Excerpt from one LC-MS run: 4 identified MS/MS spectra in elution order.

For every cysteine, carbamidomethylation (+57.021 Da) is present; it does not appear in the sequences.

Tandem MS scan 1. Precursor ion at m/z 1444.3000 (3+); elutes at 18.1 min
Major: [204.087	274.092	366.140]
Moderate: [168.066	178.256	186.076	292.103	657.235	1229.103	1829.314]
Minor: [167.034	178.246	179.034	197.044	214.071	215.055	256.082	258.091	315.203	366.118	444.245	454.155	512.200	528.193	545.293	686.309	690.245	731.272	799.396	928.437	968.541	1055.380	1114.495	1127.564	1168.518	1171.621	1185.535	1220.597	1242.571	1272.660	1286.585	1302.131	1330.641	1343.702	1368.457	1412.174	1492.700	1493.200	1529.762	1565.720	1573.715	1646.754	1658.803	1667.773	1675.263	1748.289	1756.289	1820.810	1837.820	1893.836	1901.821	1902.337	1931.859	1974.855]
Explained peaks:
- 168.066: HexNAc-2H2O oxonium
- 186.076: HexNAc-H2O oxonium
- 204.087: HexNAc oxonium
- 315.203: y3
- 366.140: HexHexNAc oxonium
- 444.245: y4
- 512.200: HexHexNAcFuc oxonium
- 528.193: Hex2HexNAc oxonium
- 545.293: y5
- 686.309: b7
- 799.396: b8
- 928.437: b9
- 968.541: y9
- 1114.495: b11
- 1127.564: Y0++
- 1168.518: b12-NH3
- 1185.535: b12
- 1229.103: Y1++
- 1286.585: b13
- 1302.131: Y1+Fuc++
- 1330.641: Y2++
- 1492.700: Y4++
- 1493.200: Y4++ iso1
- 1573.715: Y5++
Possible sequences: {"ADGTVNQIEGEATPVNLTEPAK, glycosylated (about 2077 Da of glycan, composition uncertain)": "fairly high, 90%"}

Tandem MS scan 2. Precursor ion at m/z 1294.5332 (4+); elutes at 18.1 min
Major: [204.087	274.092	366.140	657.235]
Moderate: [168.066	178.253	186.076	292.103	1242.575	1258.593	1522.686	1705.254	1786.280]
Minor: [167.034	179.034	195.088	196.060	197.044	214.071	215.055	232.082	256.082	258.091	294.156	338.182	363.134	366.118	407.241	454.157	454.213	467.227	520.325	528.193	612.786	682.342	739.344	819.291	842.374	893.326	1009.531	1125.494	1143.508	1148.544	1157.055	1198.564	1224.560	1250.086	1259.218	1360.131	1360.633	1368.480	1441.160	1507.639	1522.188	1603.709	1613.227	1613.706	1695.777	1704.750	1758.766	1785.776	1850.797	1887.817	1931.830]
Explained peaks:
- 168.066: HexNAc-2H2O oxonium
- 186.076: HexNAc-H2O oxonium
- 195.088: b2
- 204.087: HexNAc oxonium
- 274.092: NeuAc-H2O oxonium
- 292.103: NeuAc oxonium
- 294.156: b3
- 338.182: y2
- 366.140: HexHexNAc oxonium
- 407.241: b4
- 467.227: y3
- 520.325: b5
- 528.193: Hex2HexNAc oxonium
- 657.235: HexHexNAcNeuAc oxonium
- 1009.531: b10
- 1157.055: Y0++
- 1258.593: Y1++
- 1360.131: Y2++
- 1360.633: Y2++ iso1
- 1441.160: Y3++
- 1522.188: Y4++
- 1522.686: Y4++ iso1
Possible sequences: {"HGVIISSTVDTYEN[Glycan:HexNAc5Hex6NeuAc3]GSSVEYR selected as M+1": "fairly high, 90%"}
PTMs: an N-glycan of composition HexNAc5Hex6NeuAc3 on N14

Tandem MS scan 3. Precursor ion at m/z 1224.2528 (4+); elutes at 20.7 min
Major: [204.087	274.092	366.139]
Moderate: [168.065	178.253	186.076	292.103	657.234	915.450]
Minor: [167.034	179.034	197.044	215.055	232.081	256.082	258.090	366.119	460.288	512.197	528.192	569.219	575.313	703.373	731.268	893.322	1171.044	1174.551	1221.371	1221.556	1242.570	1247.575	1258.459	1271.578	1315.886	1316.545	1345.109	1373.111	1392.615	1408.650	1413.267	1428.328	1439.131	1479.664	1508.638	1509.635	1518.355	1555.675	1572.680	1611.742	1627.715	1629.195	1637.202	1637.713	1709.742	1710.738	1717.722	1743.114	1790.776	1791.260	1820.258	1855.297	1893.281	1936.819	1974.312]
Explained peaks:
- 168.065: HexNAc-2H2O oxonium
- 186.076: HexNAc-H2O oxonium
- 204.087: HexNAc oxonium
- 274.092: NeuAc-H2O oxonium
- 292.103: NeuAc oxonium
- 366.139: HexHexNAc oxonium
- 460.288: y4
- 512.197: HexHexNAcFuc oxonium
- 528.192: Hex2HexNAc oxonium
- 575.313: y5
- 657.234: HexHexNAcNeuAc oxonium
- 703.373: y6
- 915.450: y8
- 1174.551: y10
- 1271.578: Y1++
- 1373.111: Y2++
- 1392.615: y12
- 1479.664: y13
Possible sequences: {"GLTFQQN[Glycan:HexNAc5Hex5Fuc1NeuAc2]ASSMCVPDQDTAIR selected as M+1": "fairly high, 90%"}
PTMs: an N-glycan of composition HexNAc5Hex5Fuc1NeuAc2 on N7

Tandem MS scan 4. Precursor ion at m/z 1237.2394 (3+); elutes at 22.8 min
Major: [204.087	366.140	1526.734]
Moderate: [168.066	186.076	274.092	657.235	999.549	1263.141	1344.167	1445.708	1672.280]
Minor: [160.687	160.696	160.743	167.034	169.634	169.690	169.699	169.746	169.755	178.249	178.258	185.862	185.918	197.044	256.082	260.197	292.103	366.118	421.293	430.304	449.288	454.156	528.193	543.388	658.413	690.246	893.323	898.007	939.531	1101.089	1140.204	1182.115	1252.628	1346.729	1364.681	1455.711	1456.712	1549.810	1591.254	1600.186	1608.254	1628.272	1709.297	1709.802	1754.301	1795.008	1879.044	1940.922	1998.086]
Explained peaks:
- 168.066: HexNAc-2H2O oxonium
- 186.076: HexNAc-H2O oxonium
- 204.087: HexNAc oxonium
- 260.197: y2
- 274.092: NeuAc-H2O oxonium
- 292.103: NeuAc oxonium
- 366.140: HexHexNAc oxonium
- 421.293: a4
- 430.304: y4
- 449.288: b4
- 528.193: Hex2HexNAc oxonium
- 543.388: y5
- 657.235: HexHexNAcNeuAc oxonium
- 658.413: y6
- 898.007: Y0++
- 999.549: Y1++
- 1101.089: Y2++
- 1182.115: Y3++
- 1252.628: b11
- 1263.141: Y4++
- 1344.167: Y5++
- 1346.729: y12
- 1795.008: Y0
- 1998.086: Y1
Possible sequences: {"VVLHPN[Glycan:HexNAc4Hex5NeuAc1]YSQVDIGLIK selected as M+1": "fairly high, 90%"}
PTMs: an N-glycan of composition HexNAc4Hex5NeuAc1 on N6

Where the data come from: This one is from Homo sapiens. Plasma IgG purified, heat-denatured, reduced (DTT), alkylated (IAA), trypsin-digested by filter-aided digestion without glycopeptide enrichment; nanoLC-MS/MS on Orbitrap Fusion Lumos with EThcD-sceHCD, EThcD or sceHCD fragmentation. Conditions of this sample: material: blood plasma IgG; clinical group: healthy control. Protein cleavage by trypsin. The fragmentation method was HCD, and the measurements were made on Orbitrap Fusion Lumos.